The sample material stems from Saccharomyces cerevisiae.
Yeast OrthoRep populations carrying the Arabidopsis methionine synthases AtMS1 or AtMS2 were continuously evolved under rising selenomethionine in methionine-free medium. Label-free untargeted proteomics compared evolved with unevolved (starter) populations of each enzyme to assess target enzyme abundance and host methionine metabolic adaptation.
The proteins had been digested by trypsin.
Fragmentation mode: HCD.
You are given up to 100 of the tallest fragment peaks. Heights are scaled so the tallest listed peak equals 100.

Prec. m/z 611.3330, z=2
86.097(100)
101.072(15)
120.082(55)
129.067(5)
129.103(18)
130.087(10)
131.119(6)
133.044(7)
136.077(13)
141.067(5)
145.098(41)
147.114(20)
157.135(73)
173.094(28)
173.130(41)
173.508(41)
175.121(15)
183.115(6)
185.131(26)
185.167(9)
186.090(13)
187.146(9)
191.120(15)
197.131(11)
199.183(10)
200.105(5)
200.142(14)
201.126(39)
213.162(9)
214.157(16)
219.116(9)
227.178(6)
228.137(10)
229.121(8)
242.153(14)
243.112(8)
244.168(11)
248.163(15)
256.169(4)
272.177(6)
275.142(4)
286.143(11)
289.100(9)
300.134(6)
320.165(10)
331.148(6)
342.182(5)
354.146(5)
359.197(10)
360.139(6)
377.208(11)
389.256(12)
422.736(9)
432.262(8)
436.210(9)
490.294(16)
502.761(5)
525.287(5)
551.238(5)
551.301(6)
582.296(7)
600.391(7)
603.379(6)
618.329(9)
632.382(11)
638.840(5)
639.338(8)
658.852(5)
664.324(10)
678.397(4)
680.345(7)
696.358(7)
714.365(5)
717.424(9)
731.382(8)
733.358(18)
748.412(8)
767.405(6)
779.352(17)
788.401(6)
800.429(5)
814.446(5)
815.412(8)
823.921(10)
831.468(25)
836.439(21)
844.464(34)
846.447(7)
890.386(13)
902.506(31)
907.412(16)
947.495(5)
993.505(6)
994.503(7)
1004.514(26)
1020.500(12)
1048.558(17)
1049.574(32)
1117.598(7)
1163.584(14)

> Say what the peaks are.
{"y1 +K": 147.11, "y2 +T": 248.16, "y3 +E": 377.21, "y4 +L": 490.29, "y5 +L": 603.38, "y6 +N": 717.42, "y7 +N": 831.47, "y8 +A": 902.51, "y9 +F": 1049.57, "y9++": 525.29, "b2 +TA": 173.09, "b3 +F": 320.17, "y1-H2O": 129.10, "y1-NH3": 130.09, "y3-H2O": 359.20, "y7-NH3": 814.45, "b7-H2O": 714.37, "a2": 145.10, "internal ANN": 300.13, "internal NNL": 342.18, "imm. L/I": 86.10, "imm. F": 120.08}

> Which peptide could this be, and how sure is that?
TAFANNLLETK (prob. 99%)

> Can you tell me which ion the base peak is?
The signal at m/z 86.097 corresponds to imm. L/I, namely the immonium ion of leucine or isoleucine.